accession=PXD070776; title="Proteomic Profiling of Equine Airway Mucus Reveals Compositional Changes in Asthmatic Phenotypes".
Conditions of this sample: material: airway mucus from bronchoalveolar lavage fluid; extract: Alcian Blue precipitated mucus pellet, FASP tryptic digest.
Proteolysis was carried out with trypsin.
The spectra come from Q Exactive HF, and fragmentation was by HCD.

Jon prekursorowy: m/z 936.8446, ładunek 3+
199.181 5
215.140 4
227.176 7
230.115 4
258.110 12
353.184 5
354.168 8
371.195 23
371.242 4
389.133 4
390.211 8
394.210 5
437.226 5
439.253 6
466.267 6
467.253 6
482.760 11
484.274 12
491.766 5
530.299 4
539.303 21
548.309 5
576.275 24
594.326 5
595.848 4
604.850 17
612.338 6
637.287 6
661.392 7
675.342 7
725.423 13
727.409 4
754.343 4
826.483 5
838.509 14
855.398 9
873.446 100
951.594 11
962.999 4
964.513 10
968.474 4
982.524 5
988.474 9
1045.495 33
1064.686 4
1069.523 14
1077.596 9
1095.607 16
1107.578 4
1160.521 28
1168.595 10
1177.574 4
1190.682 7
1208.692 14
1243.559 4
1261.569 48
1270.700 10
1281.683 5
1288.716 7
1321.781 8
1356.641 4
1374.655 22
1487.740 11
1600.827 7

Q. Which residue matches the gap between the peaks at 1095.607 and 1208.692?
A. Difference 113.085, in line with leucine or isoleucine (L/I) (residue mass 113.084).

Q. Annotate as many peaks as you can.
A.
mz,ion
199.181,int. LL-CO
215.140,int. LT
227.176,int. LL
230.115,a2
258.110,b2
353.184,b3-H2O
354.168,b3-NH3
371.195,b3
389.133,int. TDGD
390.211,y3
437.226,y8 2+
466.267,b4-H2O
467.253,b4-NH3
484.274,b4
576.275,y5
675.342,y6
873.446,y8
964.513,b10-H2O
982.524,b10
988.474,y9
1045.495,y10
1077.596,b11-H2O
1095.607,b11
1160.521,y11
1190.682,b12-H2O
1208.692,b12
1243.559,y12-H2O
1261.569,y12
1321.781,b13
1356.641,y13-H2O
1374.655,y13
1487.740,y14
1600.827,y15

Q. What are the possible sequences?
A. QELLPAGSVSLIILLTDGDPTVGETNR (99%)

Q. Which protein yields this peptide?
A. Inter-alpha-trypsin inhibitor heavy chain 4 (ITIH4, A0A3Q2H3F6), residues 445 to 471.